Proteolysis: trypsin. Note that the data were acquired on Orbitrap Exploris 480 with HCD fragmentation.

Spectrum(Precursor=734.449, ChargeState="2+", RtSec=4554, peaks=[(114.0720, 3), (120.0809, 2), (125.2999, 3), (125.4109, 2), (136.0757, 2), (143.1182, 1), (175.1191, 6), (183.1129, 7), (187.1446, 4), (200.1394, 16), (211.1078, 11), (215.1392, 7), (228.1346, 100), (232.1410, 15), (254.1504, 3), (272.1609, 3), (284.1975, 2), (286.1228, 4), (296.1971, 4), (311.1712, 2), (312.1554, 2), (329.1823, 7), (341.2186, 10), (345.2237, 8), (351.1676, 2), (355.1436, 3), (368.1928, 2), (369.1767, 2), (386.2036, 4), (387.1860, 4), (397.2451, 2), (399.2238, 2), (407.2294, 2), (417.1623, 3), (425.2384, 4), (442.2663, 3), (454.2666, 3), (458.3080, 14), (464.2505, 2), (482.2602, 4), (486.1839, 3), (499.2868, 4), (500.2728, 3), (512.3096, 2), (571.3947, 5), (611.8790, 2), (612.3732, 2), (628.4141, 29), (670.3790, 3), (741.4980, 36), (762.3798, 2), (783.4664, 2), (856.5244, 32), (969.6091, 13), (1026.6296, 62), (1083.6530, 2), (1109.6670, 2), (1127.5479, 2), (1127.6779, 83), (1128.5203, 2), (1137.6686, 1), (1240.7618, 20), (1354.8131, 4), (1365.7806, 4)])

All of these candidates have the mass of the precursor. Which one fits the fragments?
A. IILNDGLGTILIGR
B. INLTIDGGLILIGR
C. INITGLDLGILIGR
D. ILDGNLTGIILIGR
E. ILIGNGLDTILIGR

Answer: C
Ion matches (b and y): 6 for A, 14 for B, 18 for C, 8 for D and 6 for E.

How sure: 0.99
Explained peaks:
175.1191 → y1
232.1410 → y2
345.2237 → y3
458.3080 → y4
571.3947 → y5
628.4141 → y6
741.4980 → y7
856.5244 → y8
969.6091 → y9
1026.6296 → y10
1127.6779 → y11
1240.7618 → y12
1354.8131 → y13
228.1346 → b2
341.2186 → b3
442.2663 → b4
499.2868 → b5
612.3732 → b6
1109.6670 → y11-H2O
611.8790 → y12-H2O(2+)
211.1078 → b2-NH3
425.2384 → b4-NH3
482.2602 → b5-NH3
200.1394 → a2
187.1446 → internal-IT-CO
215.1392 → internal-IT
254.1504 → internal-ITG-H2O
272.1609 → internal-ITG
284.1975 → internal-LGI
311.1712 → internal-NIT-H2O
329.1823 → internal-NIT
386.2036 → internal-NITG
387.1860 → internal-TGLD
399.2238 → internal-GLDL